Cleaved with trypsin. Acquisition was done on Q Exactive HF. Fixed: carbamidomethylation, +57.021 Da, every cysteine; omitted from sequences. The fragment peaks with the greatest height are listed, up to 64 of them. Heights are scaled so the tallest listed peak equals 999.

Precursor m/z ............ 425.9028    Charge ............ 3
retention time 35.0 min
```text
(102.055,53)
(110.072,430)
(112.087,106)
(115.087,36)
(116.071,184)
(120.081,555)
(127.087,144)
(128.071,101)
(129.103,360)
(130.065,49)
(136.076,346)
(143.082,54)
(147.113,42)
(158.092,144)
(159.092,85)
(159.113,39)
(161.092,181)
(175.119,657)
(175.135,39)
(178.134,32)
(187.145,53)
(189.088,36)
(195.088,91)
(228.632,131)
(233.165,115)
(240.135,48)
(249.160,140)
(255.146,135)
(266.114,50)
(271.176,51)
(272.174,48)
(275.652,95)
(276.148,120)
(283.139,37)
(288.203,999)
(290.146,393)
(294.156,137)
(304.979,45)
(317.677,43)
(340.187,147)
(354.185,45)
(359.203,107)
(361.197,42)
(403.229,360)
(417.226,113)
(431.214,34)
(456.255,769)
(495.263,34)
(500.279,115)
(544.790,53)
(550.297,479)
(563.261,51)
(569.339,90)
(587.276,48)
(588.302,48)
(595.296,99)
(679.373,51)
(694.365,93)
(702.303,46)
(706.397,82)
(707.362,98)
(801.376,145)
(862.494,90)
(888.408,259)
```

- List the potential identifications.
  LYHGVHLPSPR - very strong, 99%

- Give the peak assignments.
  [(110.072, "Imm-H"), (112.087, "Imm-R-17"), (136.076, "Imm-Y"), (158.092, "y1-17"), (175.119, "y1"), (228.632, "y4^2"), (249.160, "a2"), (255.146, "y2-17"), (272.174, "y2"), (294.156, "int(HGV)"), (354.185, "b6^2"), (359.203, "y3"), (431.214, "int(HGVH)"), (456.255, "y4"), (500.279, "y9^2"), (569.339, "y5"), (706.397, "y6"), (707.362, "b6"), (862.494, "y8")]

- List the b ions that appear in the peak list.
  b6.